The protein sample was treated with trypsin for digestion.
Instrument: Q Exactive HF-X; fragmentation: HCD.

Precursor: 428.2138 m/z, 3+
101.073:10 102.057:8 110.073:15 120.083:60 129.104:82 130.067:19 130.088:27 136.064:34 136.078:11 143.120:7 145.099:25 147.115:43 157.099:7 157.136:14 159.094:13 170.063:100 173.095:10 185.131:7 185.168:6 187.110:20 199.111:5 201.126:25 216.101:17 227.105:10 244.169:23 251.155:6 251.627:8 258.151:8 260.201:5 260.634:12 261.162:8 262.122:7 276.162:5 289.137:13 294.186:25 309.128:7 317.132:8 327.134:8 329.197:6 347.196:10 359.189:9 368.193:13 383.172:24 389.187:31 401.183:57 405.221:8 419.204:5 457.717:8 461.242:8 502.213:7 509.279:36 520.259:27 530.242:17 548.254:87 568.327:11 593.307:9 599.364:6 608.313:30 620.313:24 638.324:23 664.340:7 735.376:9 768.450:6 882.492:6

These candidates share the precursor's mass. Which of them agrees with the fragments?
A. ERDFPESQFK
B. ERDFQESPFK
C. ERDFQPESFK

Option: A; peptide: ERDFPESQFK. Matched b and y ions by option: 8 for A, 6 for B and 6 for C.

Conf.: very high
Fragment matches: 101.073: imm. Q | 102.057: a1 | 120.083: imm. F | 129.104: y1-H2O | 130.088: y1-NH3 | 147.115: y1 | 294.186: y2 | 359.189: y6-H2O²⁺ | 368.193: y6²⁺ | 383.172: b3-H2O | 401.183: b3 | 405.221: y3-NH3 | 509.279: y4 | 520.259: a4 | 530.242: b4-H2O | 548.254: b4 | 620.313: y5-H2O | 638.324: y5 | 735.376: y6